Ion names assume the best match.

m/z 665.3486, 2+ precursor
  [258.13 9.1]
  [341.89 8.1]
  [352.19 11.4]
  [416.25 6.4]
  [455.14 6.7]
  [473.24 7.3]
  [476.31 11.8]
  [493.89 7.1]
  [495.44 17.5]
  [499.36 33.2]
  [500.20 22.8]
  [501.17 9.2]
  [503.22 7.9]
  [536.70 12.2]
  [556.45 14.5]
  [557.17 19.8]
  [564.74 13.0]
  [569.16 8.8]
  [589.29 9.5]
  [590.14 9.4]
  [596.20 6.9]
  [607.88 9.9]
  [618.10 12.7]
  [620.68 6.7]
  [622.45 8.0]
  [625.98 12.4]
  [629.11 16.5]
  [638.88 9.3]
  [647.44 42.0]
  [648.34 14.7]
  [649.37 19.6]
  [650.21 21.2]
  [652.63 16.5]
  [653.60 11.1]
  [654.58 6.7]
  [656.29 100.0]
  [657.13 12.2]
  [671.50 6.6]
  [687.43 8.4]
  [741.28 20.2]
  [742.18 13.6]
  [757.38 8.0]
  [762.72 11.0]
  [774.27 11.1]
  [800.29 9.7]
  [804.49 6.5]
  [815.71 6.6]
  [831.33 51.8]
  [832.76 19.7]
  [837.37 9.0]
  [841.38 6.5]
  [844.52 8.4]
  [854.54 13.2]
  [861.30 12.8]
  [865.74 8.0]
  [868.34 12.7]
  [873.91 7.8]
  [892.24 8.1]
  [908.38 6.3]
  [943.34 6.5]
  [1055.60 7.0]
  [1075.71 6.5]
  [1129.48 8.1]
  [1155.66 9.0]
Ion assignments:
  499.36 y4
  556.45 y5 +G
  741.28 y7 +AN
  854.54 y8 +L
  607.88 y12(2+)
  258.13 b3 +DAA
  476.31 b5 +FA
  589.29 b6 +L
  774.27 b8 +AN
  831.33 b9 +G
  1155.66 b12 +PVQ
  1055.60 y10-NH3
  757.38 b8-NH3
  656.29 prec-H2O(2+)
Suggested sequence: DAAFALANGPVQR 99%
Modified residues: none; Error: -0.8 ppm; Explained intensity: 35%; Cleavages seen: 7 of 12

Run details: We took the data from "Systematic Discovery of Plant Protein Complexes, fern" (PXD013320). The sample originates from Ceratopteris richardii. The sample: run type: fraction series; material: frond extract; extract: native extract, size exclusion chromatography. Protease: trypsin. The mass spectrometer was Orbitrap Fusion. MS2 resolution: low (0.5 m/z tolerance).